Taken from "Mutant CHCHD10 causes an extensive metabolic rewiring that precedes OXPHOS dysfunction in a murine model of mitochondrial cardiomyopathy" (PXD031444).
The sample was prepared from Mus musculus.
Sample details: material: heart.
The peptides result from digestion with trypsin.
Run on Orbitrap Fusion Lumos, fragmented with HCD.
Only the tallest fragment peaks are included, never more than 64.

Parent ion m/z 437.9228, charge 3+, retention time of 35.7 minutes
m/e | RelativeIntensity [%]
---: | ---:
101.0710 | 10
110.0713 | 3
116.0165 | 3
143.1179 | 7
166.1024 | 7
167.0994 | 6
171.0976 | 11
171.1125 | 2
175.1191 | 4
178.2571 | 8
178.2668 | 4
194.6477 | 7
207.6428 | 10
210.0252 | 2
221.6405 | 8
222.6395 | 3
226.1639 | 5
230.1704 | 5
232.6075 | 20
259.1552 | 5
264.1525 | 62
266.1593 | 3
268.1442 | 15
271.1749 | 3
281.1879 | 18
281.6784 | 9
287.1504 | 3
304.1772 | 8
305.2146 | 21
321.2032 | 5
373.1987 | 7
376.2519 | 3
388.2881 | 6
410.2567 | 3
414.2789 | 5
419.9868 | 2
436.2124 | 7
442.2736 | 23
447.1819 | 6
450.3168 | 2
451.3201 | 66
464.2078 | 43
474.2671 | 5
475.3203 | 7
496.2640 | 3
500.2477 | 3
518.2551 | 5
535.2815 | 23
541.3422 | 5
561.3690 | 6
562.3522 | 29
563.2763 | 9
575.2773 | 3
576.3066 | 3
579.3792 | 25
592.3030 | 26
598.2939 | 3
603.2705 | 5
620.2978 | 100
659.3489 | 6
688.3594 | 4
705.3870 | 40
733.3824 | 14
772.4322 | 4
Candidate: RFC[+57.0215]VGLQK[+304.2071]
Assignment confidence: firm, 99%
PTMs: carbamidomethylation on C3 and a TMTpro tag on K8 | Monoisotopic mass: 1310.7454 Da | Precursor mass error: +0.9 ppm | Bonds covered: 6 of 7 | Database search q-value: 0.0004 | From protein: Creatine kinase M-type (Ckm, P07310) | Residues: 252-259 | Organism: Mus musculus | Precursor neutral mass: 1310.747 Da
Peaks accounted for:
imm. Q 101.0710
internal GL-28 143.1179
internal GL 171.1125
y1(2+) 226.1639
b3(2+) 232.6075
y2-17(2+) 281.6784
b2-17 287.1504
b2 304.1772
tag ion 305.2146
a3 436.2124
b3-17 447.1819
y1 451.3201
b3 464.2078
a4 535.2815
y2-18 561.3690
y2-17 562.3522
b4 563.2763
y2 579.3792
a5 592.3030
b5-17 603.2705
b5 620.2978
a6 705.3870
b6 733.3824